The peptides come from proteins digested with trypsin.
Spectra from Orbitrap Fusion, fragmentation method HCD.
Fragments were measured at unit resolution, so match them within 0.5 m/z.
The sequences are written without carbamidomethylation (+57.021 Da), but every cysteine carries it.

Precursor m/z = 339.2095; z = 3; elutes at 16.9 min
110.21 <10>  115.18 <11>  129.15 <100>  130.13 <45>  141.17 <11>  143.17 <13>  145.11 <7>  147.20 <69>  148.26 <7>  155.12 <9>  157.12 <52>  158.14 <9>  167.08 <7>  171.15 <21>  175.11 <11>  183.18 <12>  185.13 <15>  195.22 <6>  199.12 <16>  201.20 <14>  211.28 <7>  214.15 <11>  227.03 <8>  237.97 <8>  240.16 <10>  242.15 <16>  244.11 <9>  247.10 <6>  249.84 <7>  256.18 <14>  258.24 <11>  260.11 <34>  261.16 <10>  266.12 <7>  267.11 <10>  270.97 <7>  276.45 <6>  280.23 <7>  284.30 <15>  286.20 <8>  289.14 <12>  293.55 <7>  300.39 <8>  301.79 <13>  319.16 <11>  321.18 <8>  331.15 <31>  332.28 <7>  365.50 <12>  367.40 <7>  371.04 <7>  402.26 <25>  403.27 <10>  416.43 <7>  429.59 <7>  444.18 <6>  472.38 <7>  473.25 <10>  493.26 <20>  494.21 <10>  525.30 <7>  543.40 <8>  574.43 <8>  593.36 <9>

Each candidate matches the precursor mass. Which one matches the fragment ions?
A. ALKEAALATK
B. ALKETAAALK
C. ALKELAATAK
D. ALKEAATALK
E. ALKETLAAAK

It's B: ALKETAAALK. Compare the matched b and y ions: 7 for A, 13 for B, 8 for C, 9 for D and 10 for E.

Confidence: 0.99
Peak labels: y1 = 147.20 | y2 = 260.11 | y3 = 331.15 | y4 = 402.26 | y5 = 473.25 | y6 = 574.43 | y8^2 = 416.43 | b2 = 185.13 | b5 = 543.40 | y1-18 = 129.15 | y2-18 = 242.15 | b2-18 = 167.08 | b5-18 = 525.30 | a2 or b3^2 = 157.12